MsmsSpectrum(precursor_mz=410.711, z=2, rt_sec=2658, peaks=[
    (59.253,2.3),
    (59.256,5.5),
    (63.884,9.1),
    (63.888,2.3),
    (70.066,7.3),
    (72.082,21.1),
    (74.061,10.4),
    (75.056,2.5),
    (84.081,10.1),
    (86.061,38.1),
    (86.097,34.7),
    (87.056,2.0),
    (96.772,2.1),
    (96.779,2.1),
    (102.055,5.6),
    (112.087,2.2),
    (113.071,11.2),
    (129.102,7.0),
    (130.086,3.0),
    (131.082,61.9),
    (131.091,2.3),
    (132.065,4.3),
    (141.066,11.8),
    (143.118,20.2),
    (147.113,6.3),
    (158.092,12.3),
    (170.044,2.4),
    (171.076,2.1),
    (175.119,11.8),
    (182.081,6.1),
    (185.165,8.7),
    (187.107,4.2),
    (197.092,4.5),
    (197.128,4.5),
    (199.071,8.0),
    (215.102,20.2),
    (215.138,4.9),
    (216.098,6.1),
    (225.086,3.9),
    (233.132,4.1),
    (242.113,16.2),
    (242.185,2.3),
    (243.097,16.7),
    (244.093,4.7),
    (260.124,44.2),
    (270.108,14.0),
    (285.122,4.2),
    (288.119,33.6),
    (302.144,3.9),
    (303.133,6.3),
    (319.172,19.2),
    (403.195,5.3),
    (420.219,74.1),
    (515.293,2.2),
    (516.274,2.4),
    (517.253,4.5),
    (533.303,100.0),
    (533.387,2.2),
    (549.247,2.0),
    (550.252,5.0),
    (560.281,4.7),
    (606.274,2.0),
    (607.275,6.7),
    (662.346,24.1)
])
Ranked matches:
- [+57.0215]-TEITGSR (0.85)
Elemental formula: C32H57N11O14 | Monoisotopic mass: 819.4086 Da | Share of listed intensity explained: 60% | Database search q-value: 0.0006 | Neutral mass: 819.407 Da | Residues the ladder does not order: G5-S6
Labelled peaks: 533.30: y(5), 420.22: y(4), 131.08: a(1), 260.12: a(2), 86.10: imm L/I, 288.12: b(2), 662.35: y(6), 319.17: y(3), 270.11: b(2)-H2O, 158.09: y(1)-NH3, 175.12: y(1), 74.06: imm T, 102.06: imm E, 403.20: y(4)-NH3, 215.14: internal IT, 197.13: internal IT-H2O, 302.14: y(3)-NH3, 516.27: y(5)-NH3, 515.29: y(5)-H2O, 112.09: imm R-NH3

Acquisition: Recorded for this sample: organism: Synechococcus; treatment: cyanophage infection. Proteolysis was carried out with trypsin. For these measurements the instrument was Q Exactive and fragmentation was done by HCD.